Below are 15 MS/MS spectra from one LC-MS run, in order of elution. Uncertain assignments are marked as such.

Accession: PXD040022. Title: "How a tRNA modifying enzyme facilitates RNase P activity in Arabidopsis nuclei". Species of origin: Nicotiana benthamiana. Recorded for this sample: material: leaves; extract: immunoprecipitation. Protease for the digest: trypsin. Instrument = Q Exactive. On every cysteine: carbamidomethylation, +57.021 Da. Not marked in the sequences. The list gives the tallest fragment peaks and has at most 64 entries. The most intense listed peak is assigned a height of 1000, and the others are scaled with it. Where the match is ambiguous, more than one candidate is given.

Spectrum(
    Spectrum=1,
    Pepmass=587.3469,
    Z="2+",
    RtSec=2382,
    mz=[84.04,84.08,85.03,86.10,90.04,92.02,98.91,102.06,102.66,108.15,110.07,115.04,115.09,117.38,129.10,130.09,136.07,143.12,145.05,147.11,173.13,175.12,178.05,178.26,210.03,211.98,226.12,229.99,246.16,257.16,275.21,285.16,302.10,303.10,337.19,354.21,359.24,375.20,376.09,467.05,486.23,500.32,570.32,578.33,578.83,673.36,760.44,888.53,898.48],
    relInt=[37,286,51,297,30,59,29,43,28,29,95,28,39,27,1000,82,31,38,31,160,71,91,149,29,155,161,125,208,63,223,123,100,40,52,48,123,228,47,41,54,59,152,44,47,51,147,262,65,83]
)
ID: GGGIKPYPQKK selected as M+1
Est. probability: 98%
Intensity explained: 62%; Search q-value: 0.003
Peak annotations: imm. Q-NH3 at 84.04, imm. K-NH3 at 84.08, imm. L/I at 86.10, y1-H2O at 129.10, y1-NH3 at 130.09, imm. Y at 136.07, y1 at 147.11, a4 at 257.16, y2 at 275.21, b4 at 285.16, b7^2+ at 337.19, int. PQK at 354.21, int. PYPQ at 486.23, y4 at 500.32, prec-NH3^2+ at 578.33, prec-NH3^2+ M+1 at 578.83, b7 at 673.36, y6 at 760.44, y7 at 888.53, b9 at 898.48

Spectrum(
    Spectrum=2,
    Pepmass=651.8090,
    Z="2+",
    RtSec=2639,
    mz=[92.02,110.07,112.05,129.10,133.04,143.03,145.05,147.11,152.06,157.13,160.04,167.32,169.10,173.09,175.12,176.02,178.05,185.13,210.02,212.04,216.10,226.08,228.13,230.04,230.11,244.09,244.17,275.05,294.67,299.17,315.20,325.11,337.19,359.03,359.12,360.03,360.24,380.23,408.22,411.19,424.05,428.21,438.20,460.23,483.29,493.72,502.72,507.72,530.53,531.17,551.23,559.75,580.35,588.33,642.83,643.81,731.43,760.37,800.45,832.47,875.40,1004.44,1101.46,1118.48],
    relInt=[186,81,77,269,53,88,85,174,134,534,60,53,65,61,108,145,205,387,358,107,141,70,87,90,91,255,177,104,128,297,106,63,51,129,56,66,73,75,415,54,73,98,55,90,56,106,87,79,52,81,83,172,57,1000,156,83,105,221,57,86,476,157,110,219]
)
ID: ALNEN[+0.9840]GDPMGRK
Est. probability: 99%
Precursor mass error: +0.0 ppm; Intensity explained: 54%; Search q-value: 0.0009
Peak annotations: y1-H2O at 129.10, y1 at 147.11, a2 at 157.13, b2 at 185.13, int. NE-CO at 216.10, int. NE-H2O at 226.08, int. LN at 228.13, int. NE at 244.09, b3 at 299.17, y3 at 360.24, b4-NH3 at 411.19, b4 at 428.21, y8^2+ at 438.20, y9-H2O^2+ at 493.72, y9^2+ at 502.72, y10-NH3^2+ at 551.23, y10^2+ at 559.75, y5 at 588.33, y7 at 760.37, y8 at 875.40, y9 at 1004.44, y10-NH3 at 1101.46, y10 at 1118.48

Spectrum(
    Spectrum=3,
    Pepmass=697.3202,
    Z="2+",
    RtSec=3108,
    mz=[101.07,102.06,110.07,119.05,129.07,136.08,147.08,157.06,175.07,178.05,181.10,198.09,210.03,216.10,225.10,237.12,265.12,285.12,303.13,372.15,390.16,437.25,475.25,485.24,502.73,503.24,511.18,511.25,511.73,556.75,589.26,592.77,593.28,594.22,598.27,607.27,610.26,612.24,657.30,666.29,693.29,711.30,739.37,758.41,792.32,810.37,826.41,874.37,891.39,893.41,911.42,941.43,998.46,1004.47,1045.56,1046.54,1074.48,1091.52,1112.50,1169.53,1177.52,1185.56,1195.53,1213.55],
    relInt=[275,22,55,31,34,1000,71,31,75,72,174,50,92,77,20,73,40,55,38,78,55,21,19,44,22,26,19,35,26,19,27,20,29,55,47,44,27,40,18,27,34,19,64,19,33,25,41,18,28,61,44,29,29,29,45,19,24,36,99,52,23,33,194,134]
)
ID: SSQSLVHSNGNTY
Est. probability: 99%
Precursor mass error: -0.8 ppm; Intensity explained: 62%; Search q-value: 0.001; Peptide ends: one end was not made by the enzyme
Peak annotations: imm. Q at 101.07, imm. H at 110.07, imm. Y at 136.08, a2 at 147.08, b2-H2O at 157.06, b2 at 175.07, int. SQ-H2O at 198.09, int. SQ at 216.10, int. HS at 225.10, y2-H2O at 265.12, b3-H2O at 285.12, b3 at 303.13, b4-H2O at 372.15, b4 at 390.16, int. SLVH at 437.25, a5 at 475.25, b5-H2O at 485.24, b5 at 503.24, b12-NH3^2+ at 598.27, b7 at 739.37, y7 at 792.32, b8 at 826.41, y8-NH3 at 874.37, y8 at 891.39, y9 at 1004.47, y10-NH3 at 1074.48, y10 at 1091.52, b12-NH3 at 1195.53

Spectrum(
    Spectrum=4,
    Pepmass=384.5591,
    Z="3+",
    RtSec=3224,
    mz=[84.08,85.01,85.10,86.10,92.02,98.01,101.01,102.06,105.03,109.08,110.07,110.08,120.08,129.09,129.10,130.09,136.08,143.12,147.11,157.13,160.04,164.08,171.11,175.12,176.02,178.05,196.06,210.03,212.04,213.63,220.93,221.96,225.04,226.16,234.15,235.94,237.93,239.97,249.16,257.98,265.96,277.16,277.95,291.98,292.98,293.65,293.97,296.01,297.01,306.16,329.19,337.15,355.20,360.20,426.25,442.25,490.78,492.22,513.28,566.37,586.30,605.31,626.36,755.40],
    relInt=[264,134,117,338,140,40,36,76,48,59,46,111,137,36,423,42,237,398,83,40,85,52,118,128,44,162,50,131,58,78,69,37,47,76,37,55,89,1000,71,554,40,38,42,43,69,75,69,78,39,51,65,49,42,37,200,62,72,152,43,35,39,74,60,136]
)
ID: AVPKELSPGPR selected as M+1
Est. probability: 99%
Intensity explained: 28%; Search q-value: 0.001
Peak annotations: imm. K-NH3 at 84.08, imm. L/I at 86.10, imm. E at 102.06, a2 at 143.12, b2 at 171.11, y1 at 175.12, y4^2+ at 213.63, y3 at 329.19, int. PKE at 355.20, y4 at 426.25, y8^2+ at 442.25, y9^2+ at 490.78, y5 at 513.28, y6 at 626.36, y7 at 755.40

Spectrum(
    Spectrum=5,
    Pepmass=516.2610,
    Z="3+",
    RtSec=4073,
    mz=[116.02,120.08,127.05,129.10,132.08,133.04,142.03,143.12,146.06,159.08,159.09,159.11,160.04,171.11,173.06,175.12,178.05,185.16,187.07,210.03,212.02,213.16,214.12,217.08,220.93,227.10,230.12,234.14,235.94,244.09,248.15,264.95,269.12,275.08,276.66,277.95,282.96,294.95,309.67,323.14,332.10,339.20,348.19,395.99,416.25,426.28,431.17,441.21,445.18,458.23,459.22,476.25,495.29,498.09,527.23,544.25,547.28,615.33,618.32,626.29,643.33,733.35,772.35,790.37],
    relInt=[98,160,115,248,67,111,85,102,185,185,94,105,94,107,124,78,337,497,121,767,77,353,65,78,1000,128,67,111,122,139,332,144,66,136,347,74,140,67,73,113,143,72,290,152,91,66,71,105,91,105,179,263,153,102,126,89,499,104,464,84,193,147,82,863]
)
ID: IVVNCGIGDAAQNSK selected as M+1
Est. probability: 99%
Intensity explained: 44%; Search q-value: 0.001
Peak annotations: y1-H2O at 129.10, imm. C(cam) at 133.04, a2 at 185.16, b2 at 213.16, y4-NH3^2+ at 230.12, y2 at 234.14, int. GDA at 244.09, y6^2+ at 309.67, int. NCG at 332.10, y3 at 348.19, b4 at 426.28, int. VNCG at 431.17, int. NCGI at 445.18, y4-H2O at 458.23, y4-NH3 at 459.22, y4 at 476.25, y5 at 547.28, a6 at 615.33, y6 at 618.32, b6-NH3 at 626.29, b6 at 643.33, y7 at 733.35, y8-H2O at 772.35, y8 at 790.37

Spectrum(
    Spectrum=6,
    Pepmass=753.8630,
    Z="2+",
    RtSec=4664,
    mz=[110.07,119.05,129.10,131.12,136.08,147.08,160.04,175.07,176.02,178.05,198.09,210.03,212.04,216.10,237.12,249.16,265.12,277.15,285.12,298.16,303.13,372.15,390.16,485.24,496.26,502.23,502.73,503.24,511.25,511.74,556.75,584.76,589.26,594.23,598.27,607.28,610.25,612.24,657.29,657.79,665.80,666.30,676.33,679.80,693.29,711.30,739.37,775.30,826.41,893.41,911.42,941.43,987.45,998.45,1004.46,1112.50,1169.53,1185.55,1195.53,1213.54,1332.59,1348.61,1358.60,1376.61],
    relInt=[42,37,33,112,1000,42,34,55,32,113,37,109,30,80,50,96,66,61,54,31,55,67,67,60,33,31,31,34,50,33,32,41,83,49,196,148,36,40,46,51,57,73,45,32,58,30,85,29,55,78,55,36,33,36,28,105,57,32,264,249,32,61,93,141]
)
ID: SSQSLVHSNGNTYL
Est. probability: 80%
Peak annotations: imm. H at 110.07, imm. Y at 136.08, a2 at 147.08, b2 at 175.07, int. SQ-H2O at 198.09, int. SQ at 216.10, int. TY-CO at 237.12, int. TY at 265.12, y2-H2O at 277.15, b3-H2O at 285.12, b3 at 303.13, b4-H2O at 372.15, b4 at 390.16, b5-H2O at 485.24, b5 at 503.24, b12-NH3^2+ at 598.27, b13-NH3^2+ at 679.80, b7 at 739.37, b8 at 826.41, y9-NH3 at 987.45, b12-NH3 at 1195.53, b13-NH3 at 1358.60

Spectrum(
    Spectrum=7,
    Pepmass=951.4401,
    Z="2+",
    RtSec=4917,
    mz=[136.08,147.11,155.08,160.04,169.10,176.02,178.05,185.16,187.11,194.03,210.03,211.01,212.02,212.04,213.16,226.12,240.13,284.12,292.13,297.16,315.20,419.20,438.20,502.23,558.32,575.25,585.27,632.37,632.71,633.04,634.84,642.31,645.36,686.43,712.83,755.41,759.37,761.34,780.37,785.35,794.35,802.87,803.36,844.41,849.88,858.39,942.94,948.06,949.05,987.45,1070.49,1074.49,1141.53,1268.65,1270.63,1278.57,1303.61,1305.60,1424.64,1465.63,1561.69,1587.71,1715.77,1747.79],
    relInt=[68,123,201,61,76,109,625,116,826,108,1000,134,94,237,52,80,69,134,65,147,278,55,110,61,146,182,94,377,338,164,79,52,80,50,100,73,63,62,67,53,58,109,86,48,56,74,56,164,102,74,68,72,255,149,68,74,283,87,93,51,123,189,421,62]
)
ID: GPPGEFGGEKGGAPADYQPA
Est. probability: 90%
Precursor mass error: +3.4 ppm; Intensity explained: 37%; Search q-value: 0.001; Peptide ends: one end was not made by the enzyme
Peak annotations: imm. Y at 136.08, b2 at 155.08, y2-H2O at 169.10, y2 at 187.11, int. GAP at 226.12, int. APA at 240.13, int. PGE at 284.12, y3-H2O at 297.16, b5 at 438.20, y5-H2O at 575.25, b6 at 585.27, b16^2+ at 712.83, y7 at 761.34, b17-H2O^2+ at 785.35, b17^2+ at 794.35, b18-NH3^2+ at 849.88, b18^2+ at 858.39, prec-NH3^2+ at 942.94, b12 at 1070.49, b13 at 1141.53, b16 at 1424.64, b17 at 1587.71, b18 at 1715.77, y18 at 1747.79

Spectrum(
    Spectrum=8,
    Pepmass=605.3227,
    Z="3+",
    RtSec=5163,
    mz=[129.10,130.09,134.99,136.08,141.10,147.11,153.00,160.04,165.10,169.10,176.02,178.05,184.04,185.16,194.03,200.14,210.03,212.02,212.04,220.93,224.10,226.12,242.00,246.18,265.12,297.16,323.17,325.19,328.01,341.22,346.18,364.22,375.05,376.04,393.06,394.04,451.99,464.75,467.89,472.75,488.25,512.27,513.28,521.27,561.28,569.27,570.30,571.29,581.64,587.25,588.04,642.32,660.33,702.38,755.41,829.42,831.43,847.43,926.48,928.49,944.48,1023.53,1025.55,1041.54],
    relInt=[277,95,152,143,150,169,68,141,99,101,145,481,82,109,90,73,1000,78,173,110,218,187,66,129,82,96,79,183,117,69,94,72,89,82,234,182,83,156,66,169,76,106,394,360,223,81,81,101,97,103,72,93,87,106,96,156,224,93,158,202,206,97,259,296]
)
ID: APQVYTIPPPKEQM[+15.9949]AK
Est. probability: 35%
Peak annotations: y1-H2O at 129.10, y1-NH3 at 130.09, imm. Y at 136.08, a2 at 141.10, y1 at 147.11, b2 at 169.10, y2-H2O at 200.14, b3 at 297.16, int. PQV at 325.19, y8^2+ at 472.75, int. PQVY at 488.25, y9-H2O^2+ at 512.27, y9^2+ at 521.27, y15^3+ at 581.64, b6-H2O at 642.32, b6 at 660.33, int. PQVYTI at 702.38, b7-H2O at 755.41, y7-H2O at 829.42, y7 at 847.43, y8-H2O at 926.48, y8 at 944.48, y9-H2O at 1023.53, y9 at 1041.54

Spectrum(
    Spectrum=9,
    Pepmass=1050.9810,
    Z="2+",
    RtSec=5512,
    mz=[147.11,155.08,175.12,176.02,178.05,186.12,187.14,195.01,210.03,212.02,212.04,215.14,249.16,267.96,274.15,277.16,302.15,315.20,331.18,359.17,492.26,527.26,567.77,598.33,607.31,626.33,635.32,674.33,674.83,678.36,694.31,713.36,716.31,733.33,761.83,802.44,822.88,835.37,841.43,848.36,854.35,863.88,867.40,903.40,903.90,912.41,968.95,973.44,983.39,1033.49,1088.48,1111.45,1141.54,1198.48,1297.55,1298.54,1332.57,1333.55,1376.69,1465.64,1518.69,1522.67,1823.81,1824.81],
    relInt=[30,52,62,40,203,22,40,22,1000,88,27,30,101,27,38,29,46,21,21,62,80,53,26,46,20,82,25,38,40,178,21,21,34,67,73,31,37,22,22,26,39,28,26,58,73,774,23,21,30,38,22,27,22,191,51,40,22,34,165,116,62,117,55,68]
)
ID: YLPGFGPAVSQECSDCGKK selected as M+1
Est. probability: 99%
Intensity explained: 47%; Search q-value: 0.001
Peak annotations: y1 at 147.11, int. PG at 155.08, int. GK at 186.12, a2 at 249.16, b2 at 277.16, int. PGF at 302.15, y3-NH3 at 315.20, int. PGFG at 359.17, y4 at 492.26, int. PGFGPA at 527.26, b6 at 635.32, y6 at 694.31, y13^2+ at 733.33, y14^2+ at 761.83, y15^2+ at 835.37, y7 at 854.35, y16^2+ at 863.88, y17-H2O^2+ at 903.40, y17-NH3^2+ at 903.90, y17^2+ at 912.41, y18^2+ at 968.95, y8 at 983.39, y9 at 1111.45, y10 at 1198.48, y11 at 1297.55, y13 at 1465.64, y14 at 1522.67, y17 at 1823.81, y17 M+1 at 1824.81

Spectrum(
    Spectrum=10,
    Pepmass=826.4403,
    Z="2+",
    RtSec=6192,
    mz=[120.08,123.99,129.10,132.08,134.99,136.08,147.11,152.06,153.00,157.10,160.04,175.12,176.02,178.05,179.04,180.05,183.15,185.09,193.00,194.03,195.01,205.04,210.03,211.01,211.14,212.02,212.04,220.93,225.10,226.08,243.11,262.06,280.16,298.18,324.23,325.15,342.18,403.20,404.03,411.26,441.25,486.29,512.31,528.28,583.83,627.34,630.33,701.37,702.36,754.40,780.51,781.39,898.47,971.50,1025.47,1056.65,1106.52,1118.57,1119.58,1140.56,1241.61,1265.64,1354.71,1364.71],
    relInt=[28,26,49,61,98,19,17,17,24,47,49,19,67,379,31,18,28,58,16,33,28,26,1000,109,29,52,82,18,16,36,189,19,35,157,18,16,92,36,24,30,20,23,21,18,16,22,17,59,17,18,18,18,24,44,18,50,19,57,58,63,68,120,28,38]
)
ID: SPLLTGNAIQESHSVV
Est. probability: 85%
Precursor mass error: +5.1 ppm; Intensity explained: 15%; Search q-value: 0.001; Peptide ends: one end was not made by the enzyme
Peak annotations: a2 at 157.10, b2 at 185.09, b3-H2O at 280.16, b3 at 298.18, b4 at 411.26, y4 at 441.25, b5 at 512.31, y5 at 528.28, b8 at 754.40, y8 at 898.47, y11 at 1140.56, y12 at 1241.61, y13 at 1354.71

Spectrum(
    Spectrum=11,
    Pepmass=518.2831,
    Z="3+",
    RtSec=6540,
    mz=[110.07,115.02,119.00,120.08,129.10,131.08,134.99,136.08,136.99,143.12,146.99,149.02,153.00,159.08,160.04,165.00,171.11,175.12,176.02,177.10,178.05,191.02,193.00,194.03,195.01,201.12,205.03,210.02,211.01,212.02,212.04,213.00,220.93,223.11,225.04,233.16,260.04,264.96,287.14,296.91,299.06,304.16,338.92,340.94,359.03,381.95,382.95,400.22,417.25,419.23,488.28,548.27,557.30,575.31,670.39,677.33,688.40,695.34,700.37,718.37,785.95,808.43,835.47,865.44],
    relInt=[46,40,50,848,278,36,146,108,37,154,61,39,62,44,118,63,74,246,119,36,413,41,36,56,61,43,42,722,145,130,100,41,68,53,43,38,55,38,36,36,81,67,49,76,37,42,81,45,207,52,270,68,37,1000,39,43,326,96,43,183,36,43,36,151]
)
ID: AVKSSSTGFLSAIER
Est. probability: 99%
Precursor mass error: +1.2 ppm; Intensity explained: 50%; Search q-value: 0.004; Protein: Ribonuclease Z, chloroplastic (LOC104210754, A0A1U7UZ54); Peptide ends: one end was not made by the enzyme
Peak annotations: imm. F at 120.08, int. TG-CO at 131.08, a2 at 143.12, int. TG at 159.08, b2 at 171.11, y1 at 175.12, int. LS at 201.12, y2-NH3 at 287.14, y2 at 304.16, y3-NH3 at 400.22, y3 at 417.25, int. TGFL at 419.23, y4 at 488.28, y5-H2O at 557.30, y5 at 575.31, y6-H2O at 670.39, y6 at 688.40, b8-H2O at 700.37, b8 at 718.37, y7 at 835.47, b9 at 865.44

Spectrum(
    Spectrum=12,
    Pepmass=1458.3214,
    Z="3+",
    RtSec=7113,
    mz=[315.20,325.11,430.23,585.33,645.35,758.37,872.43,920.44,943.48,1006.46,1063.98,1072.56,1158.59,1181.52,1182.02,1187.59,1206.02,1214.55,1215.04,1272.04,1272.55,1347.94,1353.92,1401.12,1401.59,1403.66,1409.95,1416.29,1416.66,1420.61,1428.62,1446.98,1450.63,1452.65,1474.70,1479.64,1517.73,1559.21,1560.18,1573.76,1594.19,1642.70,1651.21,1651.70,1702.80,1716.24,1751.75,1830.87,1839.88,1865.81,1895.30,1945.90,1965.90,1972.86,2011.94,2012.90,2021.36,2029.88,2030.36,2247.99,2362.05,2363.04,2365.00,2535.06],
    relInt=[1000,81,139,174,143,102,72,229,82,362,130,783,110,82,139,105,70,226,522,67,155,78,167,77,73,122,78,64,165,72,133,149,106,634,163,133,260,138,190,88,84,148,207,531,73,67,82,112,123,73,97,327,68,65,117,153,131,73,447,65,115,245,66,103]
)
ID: no peptide assigned

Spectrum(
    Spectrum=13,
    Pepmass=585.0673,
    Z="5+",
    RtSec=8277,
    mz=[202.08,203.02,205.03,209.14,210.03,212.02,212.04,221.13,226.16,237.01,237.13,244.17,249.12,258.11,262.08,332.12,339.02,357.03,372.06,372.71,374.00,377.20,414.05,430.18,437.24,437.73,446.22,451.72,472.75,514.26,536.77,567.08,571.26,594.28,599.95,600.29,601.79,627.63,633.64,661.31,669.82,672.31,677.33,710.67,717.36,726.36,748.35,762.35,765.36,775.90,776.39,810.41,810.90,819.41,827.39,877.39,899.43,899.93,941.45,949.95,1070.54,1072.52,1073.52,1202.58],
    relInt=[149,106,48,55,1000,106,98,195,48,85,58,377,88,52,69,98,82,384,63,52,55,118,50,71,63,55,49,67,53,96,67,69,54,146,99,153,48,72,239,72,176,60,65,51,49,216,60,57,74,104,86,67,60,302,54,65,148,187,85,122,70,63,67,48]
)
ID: SNW[+15.9949]EAGNTFTCSVLHEGLHNHHTEK
Est. probability: 65%
Peak annotations: b2 at 202.08, y4-NH3^2+ at 249.12, int. EAG at 258.11, y3 at 377.20, y7^2+ at 451.72, y4 at 514.26, y9^2+ at 536.77, y15^3+ at 599.95, y15^3+ M+1 at 600.29, y16^3+ at 633.64, y11-NH3^2+ at 661.31, y11^2+ at 669.82, y12-H2O^2+ at 717.36, y12^2+ at 726.36, y6 at 765.36, y13^2+ at 775.90, y14-H2O^2+ at 810.41, y14-NH3^2+ at 810.90, y14^2+ at 819.41, y15^2+ at 899.43, y15^2+ M+1 at 899.93, y16^2+ at 949.95, y9 at 1072.52, y9 M+1 at 1073.52

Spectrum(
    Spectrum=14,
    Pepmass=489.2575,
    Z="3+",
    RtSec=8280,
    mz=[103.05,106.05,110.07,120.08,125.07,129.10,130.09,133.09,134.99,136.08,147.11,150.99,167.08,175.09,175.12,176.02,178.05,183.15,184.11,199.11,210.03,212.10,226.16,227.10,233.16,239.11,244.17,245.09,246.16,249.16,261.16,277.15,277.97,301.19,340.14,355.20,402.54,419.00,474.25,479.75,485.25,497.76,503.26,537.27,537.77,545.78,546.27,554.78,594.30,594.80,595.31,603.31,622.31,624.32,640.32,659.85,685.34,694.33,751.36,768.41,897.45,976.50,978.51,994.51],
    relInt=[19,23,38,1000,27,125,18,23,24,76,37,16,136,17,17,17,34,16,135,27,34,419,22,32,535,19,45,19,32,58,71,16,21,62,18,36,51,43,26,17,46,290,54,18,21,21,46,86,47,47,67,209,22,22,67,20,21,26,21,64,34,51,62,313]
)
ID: FLPNPEKHW[+15.9949]GPK
Est. probability: 75%
Peak annotations: imm. H at 110.07, imm. F at 120.08, y1-H2O at 129.10, y1-NH3 at 130.09, y1 at 147.11, int. PN-CO at 184.11, int. PE-CO at 199.11, int. PN at 212.10, y2-H2O at 226.16, int. PE at 227.10, a2 at 233.16, y2 at 244.17, b2 at 261.16, y3 at 301.19, int. HW[+15.9949] at 340.14, int. PEK at 355.20, y10^3+ at 402.54, y4-H2O at 485.25, y8^2+ at 497.76, y4 at 503.26, y9-H2O^2+ at 545.78, y9-NH3^2+ at 546.27, y9^2+ at 554.78, y10-H2O^2+ at 594.30, y10-NH3^2+ at 594.80, y10^2+ at 603.31, y5 at 640.32, y11^2+ at 659.85, int. PEKHW[+15.9949] at 694.33, y6 at 768.41, y7 at 897.45, y8-H2O at 976.50, y8 at 994.51

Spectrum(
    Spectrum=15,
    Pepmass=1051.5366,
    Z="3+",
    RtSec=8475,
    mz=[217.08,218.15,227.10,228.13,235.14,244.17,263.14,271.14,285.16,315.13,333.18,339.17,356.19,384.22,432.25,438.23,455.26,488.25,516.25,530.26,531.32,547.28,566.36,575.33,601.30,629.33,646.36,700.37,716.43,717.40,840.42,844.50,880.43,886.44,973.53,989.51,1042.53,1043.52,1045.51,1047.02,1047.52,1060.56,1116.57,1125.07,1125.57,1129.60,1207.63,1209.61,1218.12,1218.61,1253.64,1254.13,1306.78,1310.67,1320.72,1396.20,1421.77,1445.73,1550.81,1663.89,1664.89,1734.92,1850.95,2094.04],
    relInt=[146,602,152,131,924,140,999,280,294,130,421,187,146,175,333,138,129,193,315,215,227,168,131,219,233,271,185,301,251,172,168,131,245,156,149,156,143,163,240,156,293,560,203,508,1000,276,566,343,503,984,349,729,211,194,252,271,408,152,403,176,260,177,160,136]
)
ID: VYVGNLAWGVDQDALETLFSEQGKVVDAK selected as M+1
Est. probability: 95%
Intensity explained: 74%; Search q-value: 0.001
Peak annotations: int. SE at 217.08, y2 at 218.15, int. NL at 228.13, a2 at 235.14, b2 at 263.14, int. VGN at 271.14, int. GNL at 285.16, y3 at 333.18, int. GNLA at 356.19, int. VGNL at 384.22, y4 at 432.25, b5-NH3 at 516.25, y5 at 531.32, b6-NH3 at 629.33, b6 at 646.36, b7-NH3 at 700.37, y7 at 716.43, b7 at 717.40, b8-NH3 at 886.44, y9 at 973.53, y18^2+ at 989.51, b10-NH3 at 1042.53, prec-NH3^3+ at 1045.51, y19^2+ at 1047.02, y19^2+ M+1 at 1047.52, y10 at 1060.56, y21-NH3^2+ at 1116.57, y21^2+ at 1125.07, y21^2+ M+1 at 1125.57, y11 at 1207.63, y22-NH3^2+ at 1209.61, y22^2+ at 1218.12, y22^2+ M+1 at 1218.61, y23^2+ at 1253.64, y12 at 1320.72, y13 at 1421.77, y14 at 1550.81, y15 at 1663.89, y15 M+1 at 1664.89, y16 at 1734.92